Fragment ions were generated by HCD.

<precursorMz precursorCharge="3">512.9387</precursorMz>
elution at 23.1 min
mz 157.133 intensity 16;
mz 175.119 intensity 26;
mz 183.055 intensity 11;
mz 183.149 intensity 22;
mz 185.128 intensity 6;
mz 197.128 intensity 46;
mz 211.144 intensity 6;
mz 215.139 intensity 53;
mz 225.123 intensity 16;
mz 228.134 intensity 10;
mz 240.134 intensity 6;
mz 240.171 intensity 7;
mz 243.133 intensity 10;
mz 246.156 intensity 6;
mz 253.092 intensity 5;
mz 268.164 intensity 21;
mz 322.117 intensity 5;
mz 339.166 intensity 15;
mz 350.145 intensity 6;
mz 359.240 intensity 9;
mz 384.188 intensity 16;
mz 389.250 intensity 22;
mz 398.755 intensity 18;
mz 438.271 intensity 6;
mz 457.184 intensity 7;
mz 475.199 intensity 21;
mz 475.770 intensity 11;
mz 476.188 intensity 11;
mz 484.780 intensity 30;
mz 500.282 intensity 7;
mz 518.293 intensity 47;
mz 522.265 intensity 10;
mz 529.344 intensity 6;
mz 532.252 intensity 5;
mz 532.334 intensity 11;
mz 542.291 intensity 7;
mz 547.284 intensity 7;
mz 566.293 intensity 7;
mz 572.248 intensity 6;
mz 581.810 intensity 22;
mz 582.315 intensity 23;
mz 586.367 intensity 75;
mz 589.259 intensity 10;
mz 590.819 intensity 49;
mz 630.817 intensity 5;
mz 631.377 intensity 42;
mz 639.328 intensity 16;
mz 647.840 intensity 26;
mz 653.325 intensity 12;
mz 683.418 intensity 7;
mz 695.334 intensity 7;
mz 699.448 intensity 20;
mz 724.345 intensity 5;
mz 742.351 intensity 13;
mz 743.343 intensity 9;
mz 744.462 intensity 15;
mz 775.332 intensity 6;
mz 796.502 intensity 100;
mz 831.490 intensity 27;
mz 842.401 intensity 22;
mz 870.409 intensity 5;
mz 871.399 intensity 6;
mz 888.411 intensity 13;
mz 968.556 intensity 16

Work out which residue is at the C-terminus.
Arginine, written R.

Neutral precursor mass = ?
Multiplying (m/z − 1.00728) by 3 gives a neutral mass of 1535.794 Da.

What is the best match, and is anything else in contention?
- EINPDHSIIETLR (99%)

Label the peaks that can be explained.
a2 215.139, y10(2+) 590.819, y4 518.293, y5 631.377, y8(2+) 484.780, y7 831.490, y1 175.119, y11(2+) 647.840, y10-H2O(2+) isotope 582.315, y10-H2O(2+) 581.810, y3 389.250, y8 968.556, y11-NH3(2+) 639.328, b2-H2O 225.123, y6 744.462, b3-H2O 339.166, b8-H2O 888.411, y8-H2O(2+) 475.770, internal-IN 228.134, b2 243.133, y9(2+) 542.291, y4-H2O 500.282, b7-H2O 775.332, internal-PDH 350.145, internal-DH 253.092

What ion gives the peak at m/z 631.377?
The ion at m/z 631.377 is y5, corresponding to the last 5 residues (IETLR), charge 1+.

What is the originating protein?
Heat shock protein HSP 90-alpha (HSP90AA1, P07900), residues 635 to 647.